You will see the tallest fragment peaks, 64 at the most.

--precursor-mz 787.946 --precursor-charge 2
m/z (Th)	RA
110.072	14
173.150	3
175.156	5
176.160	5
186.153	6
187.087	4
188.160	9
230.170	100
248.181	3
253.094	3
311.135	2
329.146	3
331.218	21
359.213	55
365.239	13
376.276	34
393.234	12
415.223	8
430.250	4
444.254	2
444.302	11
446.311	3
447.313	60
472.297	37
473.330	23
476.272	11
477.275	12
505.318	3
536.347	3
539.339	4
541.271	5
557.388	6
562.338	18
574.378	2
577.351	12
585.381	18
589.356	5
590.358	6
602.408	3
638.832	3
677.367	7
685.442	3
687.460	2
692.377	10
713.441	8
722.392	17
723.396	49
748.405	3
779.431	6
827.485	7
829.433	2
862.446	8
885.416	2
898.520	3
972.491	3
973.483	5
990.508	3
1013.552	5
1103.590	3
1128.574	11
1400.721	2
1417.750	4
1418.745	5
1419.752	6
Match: [+229.1629]-ELLQNADDAK[+229.1629]
Estimated confidence: 99%
Modified residues: a TMT 6/10/11-plex tag on the N-terminus and a TMT 6/10/11-plex tag on K10 | Calculated monoisotopic mass: 1573.8717 Da | Bond coverage: 9 of 9 | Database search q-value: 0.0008 | Protein match: Sacsin (Sacs, Q9JLC8) | Position in protein: 2550-2559 | Organism: Mus musculus | Measured neutral mass: 1573.877 Da | Order not fixed by the main ion series: none
Fragment assignments: 376.276 -> y1 | 447.313 -> y2 | 562.338 -> y3 | 677.367 -> y4 | 748.405 -> y5 | 862.446 -> y6 | 990.508 -> y7 | 1103.590 -> y8 | 359.213 -> b1 | 472.297 -> b2 | 585.381 -> b3 | 713.441 -> b4 | 827.485 -> b5 | 898.520 -> b6 | 1013.552 -> b7 | 1128.574 -> b8 | 972.491 -> y7-H2O | 973.483 -> y7-NH3 | 331.218 -> a1 | 444.302 -> a2 | 557.388 -> a3 | 685.442 -> a4 | 779.431 -> p-NH3++ | 230.170 -> whole tag

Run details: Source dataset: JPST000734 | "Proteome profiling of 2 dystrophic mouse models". The sample under study is from Mus musculus. Conditions of this sample: strain: C57BL/6 background; material: tibialis anterior muscle; health: mixed: healthy and Duchenne muscular dystrophy models; multiplexed genotypes: wild type, mdx, mdx52 (3 mice each); fraction: IEF fraction 18. Peptides were generated by digestion with trypsin. Spectra from Q Exactive, fragmentation method HCD.